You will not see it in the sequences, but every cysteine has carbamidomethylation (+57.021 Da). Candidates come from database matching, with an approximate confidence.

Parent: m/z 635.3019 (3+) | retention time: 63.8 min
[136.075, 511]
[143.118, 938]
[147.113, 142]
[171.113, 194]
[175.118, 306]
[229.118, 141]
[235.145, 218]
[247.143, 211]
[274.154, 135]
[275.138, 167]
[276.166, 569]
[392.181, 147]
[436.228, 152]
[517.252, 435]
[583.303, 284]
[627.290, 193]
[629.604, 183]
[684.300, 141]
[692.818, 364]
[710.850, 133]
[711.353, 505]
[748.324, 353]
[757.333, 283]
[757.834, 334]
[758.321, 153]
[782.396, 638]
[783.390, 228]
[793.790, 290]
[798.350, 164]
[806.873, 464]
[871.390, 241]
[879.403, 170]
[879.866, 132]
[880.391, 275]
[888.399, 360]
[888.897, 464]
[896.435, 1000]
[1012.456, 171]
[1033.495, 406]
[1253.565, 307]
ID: KYVEMGYHNAQFNFR (confident, 99%)
Monoisotopic mass: 1902.8835 Da
Error: +0.2 ppm
Matched intensity: 69%
Backbone bonds with an ion: 12 of 14
Source protein: CotJC protein (BATR1942_10415, A0ABM5LYM1)
Location: 219-233
Organism: Bacillus atrophaeus
Neutral mass: 1902.884 Da
Assigned peaks: 896.44 = y7, 782.40 = y6, 136.08 = Y immonium, 711.35 = y5, 806.87 = y13++, 888.90 = y14++ isotope, 517.25 = y8++, 1033.50 = y8, 692.82 = y11++, 888.40 = y14++, 748.32 = y12-H2O++, 757.83 = y12++ isotope, 1253.57 = y10, 175.12 = y1, 583.30 = y4, 757.33 = y12++, 871.39 = b7, 627.29 = y10++, 879.40 = y7-NH3, 275.14 = b2-NH3, 798.35 = y13-NH3++, 436.23 = y3, 392.18 = int YVE, 684.30 = y11-NH3++, 229.12 = int VE, 274.15 = b2-H2O

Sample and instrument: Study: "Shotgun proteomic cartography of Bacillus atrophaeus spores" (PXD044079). Derived from Bacillus atrophaeus ATCC 9372. Sample details: strain: ATCC 9372; material: spores; extract: SDS-PAGE single band, trypsin digest. Proteins were subjected to digestion with trypsin. Instrument for these spectra: Q Exactive HF.